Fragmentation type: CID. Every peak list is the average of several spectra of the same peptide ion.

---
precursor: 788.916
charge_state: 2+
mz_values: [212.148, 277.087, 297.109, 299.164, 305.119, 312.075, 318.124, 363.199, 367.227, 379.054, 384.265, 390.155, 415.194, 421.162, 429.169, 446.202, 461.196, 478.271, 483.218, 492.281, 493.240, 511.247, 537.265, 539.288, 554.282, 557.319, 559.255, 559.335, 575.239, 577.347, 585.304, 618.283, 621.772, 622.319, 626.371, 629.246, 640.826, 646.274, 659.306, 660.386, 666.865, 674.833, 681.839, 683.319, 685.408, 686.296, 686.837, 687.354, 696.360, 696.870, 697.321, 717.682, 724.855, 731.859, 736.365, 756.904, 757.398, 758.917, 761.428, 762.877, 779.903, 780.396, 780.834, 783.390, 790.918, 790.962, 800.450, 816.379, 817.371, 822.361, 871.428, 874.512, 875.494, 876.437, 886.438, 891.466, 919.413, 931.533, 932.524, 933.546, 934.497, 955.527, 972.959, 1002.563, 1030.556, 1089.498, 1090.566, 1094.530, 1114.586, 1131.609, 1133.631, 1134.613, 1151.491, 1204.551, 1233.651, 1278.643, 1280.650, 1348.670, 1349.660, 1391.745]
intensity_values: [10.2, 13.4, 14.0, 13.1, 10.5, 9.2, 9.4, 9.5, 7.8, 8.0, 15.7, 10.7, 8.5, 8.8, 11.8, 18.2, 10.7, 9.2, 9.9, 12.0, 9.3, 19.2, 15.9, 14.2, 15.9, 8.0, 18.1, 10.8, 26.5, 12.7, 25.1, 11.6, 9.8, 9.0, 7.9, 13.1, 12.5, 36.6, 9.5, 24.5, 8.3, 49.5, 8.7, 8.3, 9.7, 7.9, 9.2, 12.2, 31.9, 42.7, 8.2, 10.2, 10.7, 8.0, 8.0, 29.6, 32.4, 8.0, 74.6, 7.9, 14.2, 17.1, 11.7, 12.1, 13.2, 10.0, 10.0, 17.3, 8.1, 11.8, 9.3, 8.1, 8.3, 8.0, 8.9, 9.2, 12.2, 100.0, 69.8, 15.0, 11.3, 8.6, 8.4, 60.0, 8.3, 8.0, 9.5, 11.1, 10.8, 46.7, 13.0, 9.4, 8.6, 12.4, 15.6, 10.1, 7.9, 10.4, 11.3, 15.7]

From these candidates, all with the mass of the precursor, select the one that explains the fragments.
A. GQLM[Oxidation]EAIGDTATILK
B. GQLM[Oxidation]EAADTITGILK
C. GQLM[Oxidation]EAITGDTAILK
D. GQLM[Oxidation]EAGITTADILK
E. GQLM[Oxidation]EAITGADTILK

Option D.

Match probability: 0.99
Annotation:
299.164: b3
429.169: b4-NH3
446.202: b4
461.196: internal LM[Oxidation]EA
511.247: b5-CH4SO
559.335: y5
575.239: b5
618.283: a6
629.246: b6-NH3
646.274: b6
660.386: y6
687.354: y13-H2O++
696.360: y13++
696.870: y13++ iso1
756.904: prec-CH4SO++
757.398: prec-CH4SO++ iso1
761.428: y7
779.903: prec-H2O++
780.396: prec-NH3++
816.379: b8
817.371: b8 iso1
874.512: y8
931.533: y9
932.524: y9 iso1
1002.563: y10
1089.498: b11
1114.586: y11-NH3
1131.609: y11
1204.551: b12
1278.643: y12
1391.745: y13